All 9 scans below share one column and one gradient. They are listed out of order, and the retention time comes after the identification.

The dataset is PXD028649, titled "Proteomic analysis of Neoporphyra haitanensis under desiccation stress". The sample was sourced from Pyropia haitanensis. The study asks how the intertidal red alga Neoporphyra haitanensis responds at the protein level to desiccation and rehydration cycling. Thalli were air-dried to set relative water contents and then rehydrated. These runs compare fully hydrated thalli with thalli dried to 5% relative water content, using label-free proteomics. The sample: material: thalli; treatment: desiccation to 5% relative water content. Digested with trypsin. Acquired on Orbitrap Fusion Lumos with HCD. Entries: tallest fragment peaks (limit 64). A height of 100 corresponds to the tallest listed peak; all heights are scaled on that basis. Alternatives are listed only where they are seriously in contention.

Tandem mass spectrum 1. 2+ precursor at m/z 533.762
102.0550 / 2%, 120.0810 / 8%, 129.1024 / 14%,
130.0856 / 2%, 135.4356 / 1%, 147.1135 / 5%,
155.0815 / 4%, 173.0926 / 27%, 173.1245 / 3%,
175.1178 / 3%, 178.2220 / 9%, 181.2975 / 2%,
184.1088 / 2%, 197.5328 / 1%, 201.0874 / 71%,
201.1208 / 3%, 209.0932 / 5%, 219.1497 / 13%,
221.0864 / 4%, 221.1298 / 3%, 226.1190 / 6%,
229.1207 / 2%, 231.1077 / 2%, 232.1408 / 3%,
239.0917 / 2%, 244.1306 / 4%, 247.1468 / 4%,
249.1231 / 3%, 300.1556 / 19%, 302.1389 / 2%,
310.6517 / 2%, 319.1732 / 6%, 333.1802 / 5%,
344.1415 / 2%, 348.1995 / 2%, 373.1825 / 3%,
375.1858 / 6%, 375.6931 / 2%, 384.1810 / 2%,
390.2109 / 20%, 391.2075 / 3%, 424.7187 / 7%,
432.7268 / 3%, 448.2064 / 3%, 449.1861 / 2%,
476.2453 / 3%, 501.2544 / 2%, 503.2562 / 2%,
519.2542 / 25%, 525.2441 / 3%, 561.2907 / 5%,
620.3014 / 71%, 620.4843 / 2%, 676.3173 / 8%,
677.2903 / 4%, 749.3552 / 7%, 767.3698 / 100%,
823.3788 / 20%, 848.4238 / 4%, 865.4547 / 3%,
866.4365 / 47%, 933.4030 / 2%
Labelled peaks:
175.1178  y1
232.1408  y2
319.1732  y3
390.2109  y4
519.2542  y5
620.3014  y6
310.6517  y6^2+
767.3698  y7
866.4365  y8
201.0874  b2
300.1556  b3
373.1825  y4-NH3
302.1389  y6-NH3^2+
749.3552  y7-H2O
375.1858  y7-H2O^2+
848.4238  y8-H2O
424.7187  y8-H2O^2+
173.0926  a2
525.2441  precursor-NH3^2+
219.1497  int. VF-CO
221.1298  int. FT-CO
229.1207  int. EV
247.1468  int. VF
249.1231  int. FT
102.0550  imm E
120.0810  imm F
Leading candidate: AEVFTEASGR
Confidence in the match: very high
Eluted at 15.5 min

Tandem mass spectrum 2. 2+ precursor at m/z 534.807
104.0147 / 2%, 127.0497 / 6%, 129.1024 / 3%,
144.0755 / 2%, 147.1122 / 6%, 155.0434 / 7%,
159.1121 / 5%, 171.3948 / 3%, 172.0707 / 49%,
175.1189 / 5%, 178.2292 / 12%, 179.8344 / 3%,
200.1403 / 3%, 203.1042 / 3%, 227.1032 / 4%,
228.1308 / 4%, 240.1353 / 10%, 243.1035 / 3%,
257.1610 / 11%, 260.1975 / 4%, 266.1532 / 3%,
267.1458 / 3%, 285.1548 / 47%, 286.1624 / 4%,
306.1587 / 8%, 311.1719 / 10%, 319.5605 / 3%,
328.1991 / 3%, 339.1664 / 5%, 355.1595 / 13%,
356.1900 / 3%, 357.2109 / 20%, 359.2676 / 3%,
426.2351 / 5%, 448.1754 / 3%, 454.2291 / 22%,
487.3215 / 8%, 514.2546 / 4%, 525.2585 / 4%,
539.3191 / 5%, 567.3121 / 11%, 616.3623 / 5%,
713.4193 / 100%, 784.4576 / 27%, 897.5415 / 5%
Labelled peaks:
147.1122  y1
260.1975  y2
359.2676  y3
487.3215  y5
616.3623  y6
713.4193  y7
357.2109  y7^2+
784.4576  y8
897.5415  y9
172.0707  b2
285.1548  b3
356.1900  b4
129.1024  y1-H2O
155.0434  b2-NH3
267.1458  b3-H2O
339.1664  b4-NH3
144.0755  a2
257.1610  a3
328.1991  a4
227.1032  int. PE
355.1595  int. APEG
454.2291  int. PEGAV
567.3121  int. PEGAVI
Leading candidate: GNLAPEGAVIK
Confidence in the match: very high
Eluted at 21.3 min

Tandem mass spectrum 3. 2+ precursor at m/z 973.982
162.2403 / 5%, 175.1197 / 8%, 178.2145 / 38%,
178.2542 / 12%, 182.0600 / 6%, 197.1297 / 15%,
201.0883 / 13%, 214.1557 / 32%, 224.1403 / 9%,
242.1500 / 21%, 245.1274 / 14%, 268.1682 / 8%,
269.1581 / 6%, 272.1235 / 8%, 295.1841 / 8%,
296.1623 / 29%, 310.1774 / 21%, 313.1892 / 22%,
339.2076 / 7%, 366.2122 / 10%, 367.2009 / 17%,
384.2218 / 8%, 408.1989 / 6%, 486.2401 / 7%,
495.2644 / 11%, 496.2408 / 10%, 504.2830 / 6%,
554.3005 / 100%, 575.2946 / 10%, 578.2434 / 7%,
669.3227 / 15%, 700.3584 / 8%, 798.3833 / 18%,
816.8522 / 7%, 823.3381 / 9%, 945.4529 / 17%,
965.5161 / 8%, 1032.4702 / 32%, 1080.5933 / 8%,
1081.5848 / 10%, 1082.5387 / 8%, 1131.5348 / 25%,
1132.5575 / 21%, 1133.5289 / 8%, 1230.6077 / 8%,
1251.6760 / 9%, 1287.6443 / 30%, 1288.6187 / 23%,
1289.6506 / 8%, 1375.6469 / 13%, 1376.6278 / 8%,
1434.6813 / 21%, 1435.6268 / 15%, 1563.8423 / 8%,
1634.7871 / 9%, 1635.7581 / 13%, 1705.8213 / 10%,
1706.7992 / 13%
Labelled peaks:
310.1774  y2
554.3005  y4
669.3227  y5
945.4529  y7
1032.4702  y8
1131.5348  y9
1230.6077  y10
1287.6443  y11
1434.6813  y12
1634.7871  y14
1705.8213  y15
242.1500  b2
313.1892  b3
384.2218  b4
224.1403  b2-H2O
296.1623  b3-NH3
366.2122  b4-H2O
367.2009  b4-NH3
495.2644  b5-H2O
496.2408  b5-NH3
1132.5575  b11-NH3
1375.6469  b13-H2O
1376.6278  b13-NH3
214.1557  a2
201.0883  int. AE
245.1274  int. PF
272.1235  int. AAE
Leading candidate: QLAAEFGVVSFEDPFYK
Confidence in the match: very high
Eluted at 58.6 min

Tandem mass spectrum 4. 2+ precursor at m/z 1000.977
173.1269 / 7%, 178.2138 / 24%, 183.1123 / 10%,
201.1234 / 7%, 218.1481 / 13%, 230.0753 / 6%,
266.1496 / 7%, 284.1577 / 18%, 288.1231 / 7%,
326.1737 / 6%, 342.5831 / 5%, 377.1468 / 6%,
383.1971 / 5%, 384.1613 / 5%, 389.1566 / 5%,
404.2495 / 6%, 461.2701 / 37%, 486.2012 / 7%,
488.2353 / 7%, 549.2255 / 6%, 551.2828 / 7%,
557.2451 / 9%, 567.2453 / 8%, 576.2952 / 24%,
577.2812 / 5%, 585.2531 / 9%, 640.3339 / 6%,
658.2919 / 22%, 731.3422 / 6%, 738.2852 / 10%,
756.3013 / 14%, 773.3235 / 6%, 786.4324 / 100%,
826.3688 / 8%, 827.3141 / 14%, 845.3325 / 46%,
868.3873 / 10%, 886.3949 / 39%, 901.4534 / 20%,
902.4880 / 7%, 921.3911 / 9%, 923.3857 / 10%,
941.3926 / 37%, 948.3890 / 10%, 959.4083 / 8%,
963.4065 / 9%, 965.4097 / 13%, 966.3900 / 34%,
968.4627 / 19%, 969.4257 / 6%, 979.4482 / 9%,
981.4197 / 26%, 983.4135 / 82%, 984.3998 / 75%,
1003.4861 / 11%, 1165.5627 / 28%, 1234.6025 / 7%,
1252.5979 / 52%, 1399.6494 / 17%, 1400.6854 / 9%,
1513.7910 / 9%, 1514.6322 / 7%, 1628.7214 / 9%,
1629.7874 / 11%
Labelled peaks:
218.1481  y2
404.2495  y4
461.2701  y5
576.2952  y6
786.4324  y8
901.4534  y9
1165.5627  y11
1252.5979  y12
1399.6494  y13
1628.7214  y15
201.1234  b2
488.2353  b5
1234.6025  y12-H2O
183.1123  b2-H2O
284.1577  b3-H2O
585.2531  b6-NH3
731.3422  b7-H2O
981.4197  b9-H2O
173.1269  a2
Leading candidate: VTTADNFSYTDPIDGSVAK
Confidence in the match: very high
Eluted at 36.9 min

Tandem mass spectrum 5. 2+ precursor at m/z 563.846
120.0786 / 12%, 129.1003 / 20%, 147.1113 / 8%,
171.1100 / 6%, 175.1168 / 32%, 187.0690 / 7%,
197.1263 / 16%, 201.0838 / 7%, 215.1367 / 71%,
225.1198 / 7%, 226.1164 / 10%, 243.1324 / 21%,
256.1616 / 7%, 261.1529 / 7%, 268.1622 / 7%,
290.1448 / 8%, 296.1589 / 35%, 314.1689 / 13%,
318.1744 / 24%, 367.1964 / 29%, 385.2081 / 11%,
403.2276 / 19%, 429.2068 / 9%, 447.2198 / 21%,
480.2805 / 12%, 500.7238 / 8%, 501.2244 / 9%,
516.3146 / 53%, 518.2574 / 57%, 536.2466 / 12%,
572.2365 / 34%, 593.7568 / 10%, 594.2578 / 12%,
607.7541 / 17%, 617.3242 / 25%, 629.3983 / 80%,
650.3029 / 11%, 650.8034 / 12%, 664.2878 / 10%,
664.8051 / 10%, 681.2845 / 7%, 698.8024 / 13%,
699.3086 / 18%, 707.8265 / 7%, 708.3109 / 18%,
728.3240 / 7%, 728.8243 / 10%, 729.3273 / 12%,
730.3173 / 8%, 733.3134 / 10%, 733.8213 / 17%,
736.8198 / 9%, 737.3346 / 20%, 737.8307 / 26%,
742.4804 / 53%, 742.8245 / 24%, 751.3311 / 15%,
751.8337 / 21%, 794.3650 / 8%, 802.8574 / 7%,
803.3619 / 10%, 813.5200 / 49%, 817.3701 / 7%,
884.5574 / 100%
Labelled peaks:
175.1168  y1
290.1448  y2
403.2276  y3
516.3146  y4
629.3983  y5
742.4804  y6
813.5200  y7
884.5574  y8
243.1324  b2
314.1689  b3
385.2081  b4
225.1198  b2-H2O
296.1589  b3-H2O
367.1964  b4-H2O
480.2805  b5-H2O
215.1367  a2
Leading candidate: EIAALLLIDR
Confidence in the match: very high
Eluted at 55.0 min

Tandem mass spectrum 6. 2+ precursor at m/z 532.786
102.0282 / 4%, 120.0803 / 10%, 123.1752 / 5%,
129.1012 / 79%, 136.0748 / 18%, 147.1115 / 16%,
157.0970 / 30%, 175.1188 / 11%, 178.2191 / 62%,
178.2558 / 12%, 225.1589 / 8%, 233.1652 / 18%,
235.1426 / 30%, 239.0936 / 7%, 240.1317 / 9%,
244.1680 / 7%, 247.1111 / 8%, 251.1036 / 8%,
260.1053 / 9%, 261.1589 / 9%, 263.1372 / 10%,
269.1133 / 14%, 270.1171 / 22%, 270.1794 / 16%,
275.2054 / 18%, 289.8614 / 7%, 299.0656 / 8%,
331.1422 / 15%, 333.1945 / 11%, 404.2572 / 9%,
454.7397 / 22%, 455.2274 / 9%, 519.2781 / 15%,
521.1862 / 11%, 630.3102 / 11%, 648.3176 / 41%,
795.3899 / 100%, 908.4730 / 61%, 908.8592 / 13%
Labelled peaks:
147.1115  y1
275.2054  y2
404.2572  y3
519.2781  y4
648.3176  y5
795.3899  y6
908.4730  y7
454.7397  y7^2+
157.0970  b2
270.1794  b3
630.3102  y5-H2O
129.1012  a2
233.1652  int. LF-CO
261.1589  int. LF
521.1862  int. FEDE
120.0803  imm F
Leading candidate: GVLFEDEKK
Confidence in the match: very high
Eluted at 16.7 min

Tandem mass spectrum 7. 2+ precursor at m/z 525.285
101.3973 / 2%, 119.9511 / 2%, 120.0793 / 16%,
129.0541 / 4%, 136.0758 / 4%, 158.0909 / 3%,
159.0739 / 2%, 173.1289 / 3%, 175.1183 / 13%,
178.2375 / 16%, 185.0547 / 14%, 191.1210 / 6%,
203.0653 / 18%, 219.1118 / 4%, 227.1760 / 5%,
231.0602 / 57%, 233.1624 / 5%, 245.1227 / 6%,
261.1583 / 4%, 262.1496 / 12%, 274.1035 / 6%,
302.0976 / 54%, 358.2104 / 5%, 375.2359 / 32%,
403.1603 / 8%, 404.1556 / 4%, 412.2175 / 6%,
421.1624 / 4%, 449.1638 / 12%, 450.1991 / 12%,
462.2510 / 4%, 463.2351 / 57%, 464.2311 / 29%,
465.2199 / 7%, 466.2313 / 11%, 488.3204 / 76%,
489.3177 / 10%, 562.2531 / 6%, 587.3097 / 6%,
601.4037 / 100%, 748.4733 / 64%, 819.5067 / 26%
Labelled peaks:
175.1183  y1
262.1496  y2
375.2359  y3
488.3204  y4
601.4037  y5
748.4733  y6
819.5067  y7
231.0602  b2
302.0976  b3
449.1638  b4
562.2531  b5
158.0909  y1-NH3
245.1227  y2-NH3
358.2104  y3-NH3
203.0653  a2
274.1035  a3
219.1118  int. AF
227.1760  int. LI
233.1624  int. FL-CO
261.1583  int. FL
120.0793  imm F
Leading candidate: DDAFLILSR
Confidence in the match: very high
Eluted at 48.2 min

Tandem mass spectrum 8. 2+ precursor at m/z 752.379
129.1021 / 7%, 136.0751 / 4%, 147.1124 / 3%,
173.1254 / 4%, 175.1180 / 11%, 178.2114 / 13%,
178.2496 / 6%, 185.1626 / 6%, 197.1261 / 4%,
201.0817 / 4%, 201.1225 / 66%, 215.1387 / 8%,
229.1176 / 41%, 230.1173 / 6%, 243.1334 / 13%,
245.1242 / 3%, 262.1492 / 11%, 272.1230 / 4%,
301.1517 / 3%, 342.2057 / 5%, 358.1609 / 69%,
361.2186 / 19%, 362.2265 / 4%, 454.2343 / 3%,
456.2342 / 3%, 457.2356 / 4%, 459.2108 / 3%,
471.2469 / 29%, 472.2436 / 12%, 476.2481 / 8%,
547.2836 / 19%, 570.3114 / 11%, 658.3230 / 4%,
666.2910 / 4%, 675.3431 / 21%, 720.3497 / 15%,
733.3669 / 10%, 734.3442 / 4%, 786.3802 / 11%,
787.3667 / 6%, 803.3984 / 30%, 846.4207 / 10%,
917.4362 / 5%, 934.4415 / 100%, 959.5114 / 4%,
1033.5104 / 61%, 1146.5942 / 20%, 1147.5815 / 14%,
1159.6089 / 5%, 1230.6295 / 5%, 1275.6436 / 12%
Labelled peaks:
175.1180  y1
262.1492  y2
361.2186  y3
476.2481  y4
547.2836  y5
675.3431  y6
803.3984  y7
934.4415  y8
1033.5104  y9
1146.5942  y10
1275.6436  y11
229.1176  b2
358.1609  b3
471.2469  b4
570.3114  b5
245.1242  y2-NH3
459.2108  y4-NH3
658.3230  y6-NH3
786.3802  y7-NH3
201.1225  a2
215.1387  int. IE-CO
243.1334  int. IE
Leading candidate: DIELVMQQADVSR
Confidence in the match: very high
Eluted at 40.2 min

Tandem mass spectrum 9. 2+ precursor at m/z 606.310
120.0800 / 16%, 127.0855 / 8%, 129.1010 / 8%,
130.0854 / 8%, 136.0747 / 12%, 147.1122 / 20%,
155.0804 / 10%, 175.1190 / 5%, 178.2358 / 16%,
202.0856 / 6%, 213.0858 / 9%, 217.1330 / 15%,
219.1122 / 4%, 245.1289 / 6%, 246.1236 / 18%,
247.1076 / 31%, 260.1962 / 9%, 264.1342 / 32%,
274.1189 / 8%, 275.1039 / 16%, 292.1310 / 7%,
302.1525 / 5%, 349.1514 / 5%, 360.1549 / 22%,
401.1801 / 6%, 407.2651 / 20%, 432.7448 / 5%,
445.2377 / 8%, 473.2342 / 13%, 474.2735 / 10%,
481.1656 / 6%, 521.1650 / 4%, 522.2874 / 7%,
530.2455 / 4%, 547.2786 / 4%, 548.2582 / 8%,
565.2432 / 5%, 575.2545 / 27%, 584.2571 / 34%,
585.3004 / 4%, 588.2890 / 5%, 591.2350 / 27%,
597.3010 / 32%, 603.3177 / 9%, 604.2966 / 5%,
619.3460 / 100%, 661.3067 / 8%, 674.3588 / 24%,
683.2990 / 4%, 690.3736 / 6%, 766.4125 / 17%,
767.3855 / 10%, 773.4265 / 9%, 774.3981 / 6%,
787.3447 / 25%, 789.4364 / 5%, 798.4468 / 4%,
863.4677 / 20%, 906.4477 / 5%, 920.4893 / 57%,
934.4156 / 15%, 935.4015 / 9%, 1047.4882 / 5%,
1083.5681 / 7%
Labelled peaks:
147.1122  y1
260.1962  y2
407.2651  y3
522.2874  y4
619.3460  y5
766.4125  y6
863.4677  y7
920.4893  y8
1083.5681  y9
292.1310  b2
349.1514  b3
129.1010  y1-H2O
130.0854  y1-NH3
274.1189  b2-H2O
275.1039  b2-NH3
575.2545  b5-H2O
787.3447  b7-H2O
934.4156  b8-H2O
935.4015  b8-NH3
1047.4882  b9-H2O
264.1342  a2
597.3010  precursor-H2O^2+
127.0855  int. GP-CO
155.0804  int. GP
213.0858  int. PD
217.1330  int. PF-CO
245.1289  int. PF
302.1525  int. GPF
360.1549  int. FPD
120.0800  imm F
136.0747  imm Y
Leading candidate: QYGPFPDFLK
Confidence in the match: very high
Eluted at 52.4 min